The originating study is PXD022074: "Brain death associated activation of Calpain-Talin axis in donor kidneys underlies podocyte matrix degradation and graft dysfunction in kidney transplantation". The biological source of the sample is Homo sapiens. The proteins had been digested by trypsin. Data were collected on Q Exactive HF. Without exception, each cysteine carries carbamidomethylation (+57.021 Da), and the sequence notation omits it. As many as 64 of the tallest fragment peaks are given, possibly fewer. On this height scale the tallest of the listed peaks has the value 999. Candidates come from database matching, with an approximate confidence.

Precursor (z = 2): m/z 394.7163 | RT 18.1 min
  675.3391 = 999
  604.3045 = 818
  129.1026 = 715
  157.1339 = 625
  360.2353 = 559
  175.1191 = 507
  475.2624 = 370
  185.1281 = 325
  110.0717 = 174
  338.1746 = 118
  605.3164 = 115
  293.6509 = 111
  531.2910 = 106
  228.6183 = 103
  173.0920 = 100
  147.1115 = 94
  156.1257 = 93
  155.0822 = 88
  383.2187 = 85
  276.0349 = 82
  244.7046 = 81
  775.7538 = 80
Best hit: LAEDGKR, firm
Modifications: none; Precursor error: -1.0 ppm; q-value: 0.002; From protein: Matrilin-2 (MATN2, O00339); Organism: Homo sapiens; Observed mass: 787.418 Da
Peak assignments:
  675.3391 = 999 <y6>
  604.3045 = 818 <y5>
  129.1026 = 715 <?>
  157.1339 = 625 <a2>
  360.2353 = 559 <y3>
  175.1191 = 507 <y1>
  475.2624 = 370 <y4>
  185.1281 = 325 <b2>
  110.0717 = 174 <?>
  338.1746 = 118 <y6^2>
  605.3164 = 115 <?>
  293.6509 = 111 <y5-H2O^2>
  531.2910 = 106 <?>
  228.6183 = 103 <?>
  173.0920 = 100 <?>
  147.1115 = 94 <?>
  156.1257 = 93 <?>
  155.0822 = 88 <?>
  383.2187 = 85 <?>
  276.0349 = 82 <?>
  244.7046 = 81 <?>
  775.7538 = 80 <?>